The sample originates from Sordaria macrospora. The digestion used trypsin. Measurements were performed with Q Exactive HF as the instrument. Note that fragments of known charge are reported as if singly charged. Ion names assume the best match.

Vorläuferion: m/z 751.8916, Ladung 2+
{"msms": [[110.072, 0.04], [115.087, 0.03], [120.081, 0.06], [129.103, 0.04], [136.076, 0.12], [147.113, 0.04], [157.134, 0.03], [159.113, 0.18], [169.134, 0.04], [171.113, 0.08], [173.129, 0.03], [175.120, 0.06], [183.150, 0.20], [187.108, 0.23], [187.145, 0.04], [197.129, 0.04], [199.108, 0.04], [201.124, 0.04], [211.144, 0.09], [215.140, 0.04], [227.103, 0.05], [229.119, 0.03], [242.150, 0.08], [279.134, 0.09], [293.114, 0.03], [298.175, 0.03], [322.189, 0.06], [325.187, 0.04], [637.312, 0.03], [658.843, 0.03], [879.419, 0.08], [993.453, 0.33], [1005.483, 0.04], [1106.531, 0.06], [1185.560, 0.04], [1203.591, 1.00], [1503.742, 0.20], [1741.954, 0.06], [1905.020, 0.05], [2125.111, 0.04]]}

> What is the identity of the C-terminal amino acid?
That is arginine (R).

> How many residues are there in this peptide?
It has 12 residues.

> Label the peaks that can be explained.
175.120: y1, 322.189: y2, 637.312: y4, 879.419: y6, 993.453: y7, 1106.531: y8, 1203.591: y9, 658.843: y10(2+), 187.108: b2, 159.113: a2, 183.150: internal IP-CO, 211.144: internal IP, 325.187: internal PIN, 120.081: immonium F

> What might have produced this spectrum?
{"SVIPINQNWEFR": 0.99}

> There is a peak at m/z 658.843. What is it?
m/z 658.843, ion y10(2+), the last 10 residues (IPINQNWEFR), charge 2+.

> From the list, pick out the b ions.
b2.

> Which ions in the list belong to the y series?
y1, y2, y4, y6, y7, y8, y9 and y10.